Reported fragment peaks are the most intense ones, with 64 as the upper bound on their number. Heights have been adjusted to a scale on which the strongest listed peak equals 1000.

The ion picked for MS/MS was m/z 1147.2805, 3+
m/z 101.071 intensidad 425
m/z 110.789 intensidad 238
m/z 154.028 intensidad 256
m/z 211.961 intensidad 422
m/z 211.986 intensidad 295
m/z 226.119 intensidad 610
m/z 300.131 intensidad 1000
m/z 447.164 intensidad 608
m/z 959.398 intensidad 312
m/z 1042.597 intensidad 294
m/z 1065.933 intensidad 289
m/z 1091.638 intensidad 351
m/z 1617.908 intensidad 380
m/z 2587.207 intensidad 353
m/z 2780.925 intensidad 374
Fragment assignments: [(1617.908, "y16"), (1091.638, "y21++"), (300.131, "b3"), (447.164, "b4"), (101.071, "Q immonium")]
Assignment: GNQM[+15.9949]PDDVNALSPQIIIGAQYIQTAGVALGLKK
Confidence: 30%
Competing matches: GNQM[+15.9949]PDDVNALSPQIIIGAQYIQTAGVALGIKK (confidence 30%); something unlisted (confidence 40%)

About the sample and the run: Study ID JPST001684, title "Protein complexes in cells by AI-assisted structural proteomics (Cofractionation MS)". Sampled organism(s): Bacillus subtilis subsp. subtilis str. 168. Recorded for this sample: strain: 168. Digestion enzyme: trypsin. Spectra from Q Exactive.